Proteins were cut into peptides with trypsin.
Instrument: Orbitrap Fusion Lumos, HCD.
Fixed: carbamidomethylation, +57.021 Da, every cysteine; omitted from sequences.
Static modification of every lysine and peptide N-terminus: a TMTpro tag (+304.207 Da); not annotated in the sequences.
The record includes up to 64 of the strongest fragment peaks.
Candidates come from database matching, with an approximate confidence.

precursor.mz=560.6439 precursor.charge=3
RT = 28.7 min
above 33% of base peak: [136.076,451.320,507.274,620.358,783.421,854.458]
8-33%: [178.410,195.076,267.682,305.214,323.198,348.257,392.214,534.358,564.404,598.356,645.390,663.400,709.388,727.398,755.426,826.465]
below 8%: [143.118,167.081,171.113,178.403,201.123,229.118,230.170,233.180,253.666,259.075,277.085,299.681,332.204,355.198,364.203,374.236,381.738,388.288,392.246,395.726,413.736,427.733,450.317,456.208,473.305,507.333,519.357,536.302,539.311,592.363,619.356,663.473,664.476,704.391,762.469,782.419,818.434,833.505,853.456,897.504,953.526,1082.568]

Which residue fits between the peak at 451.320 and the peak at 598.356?
That is a gap of 147.036, so it matches methionine (M) with oxidation (residue mass 147.035).

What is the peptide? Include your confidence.
SDLYAVEM[Oxidation]K (99%)

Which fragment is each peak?
* 136.076 = Imm-Y
* 143.118 = int. AV-CO
* 171.113 = int. AV
* 201.123 = int. DL-CO
* 229.118 = int. DL
* 259.075 = int. EM[Oxidation]-H2O
* 267.682 = y2-CH4SO²⁺
* 277.085 = int. EM[Oxidation]
* 299.681 = y2²⁺
* 305.214 = intact tag
* 332.204 = y3-CH4SO²⁺
* 355.198 = y3-H2O²⁺
* 364.203 = y3²⁺
* 381.738 = y4-CH4SO²⁺
* 392.246 = b1
* 413.736 = y4²⁺
* 451.320 = y1
* 507.274 = b2
* 534.358 = y2-CH4SO
* 539.311 = parent-CH4SO³⁺
* 592.363 = a3
* 598.356 = y2
* 620.358 = b3
* 663.400 = y3-CH4SO
* 709.388 = y3-H2O
* 727.398 = y3
* 755.426 = a4
* 762.469 = y4-CH4SO
* 783.421 = b4
* 826.465 = y4
* 833.505 = y5-CH4SO
* 854.458 = b5
* 897.504 = y5
* 953.526 = b6
* 1082.568 = b7

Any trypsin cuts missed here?
None present.

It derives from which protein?
Omega-amidase NIT2 (NIT2, Q9NQR4), residues 266 to 274.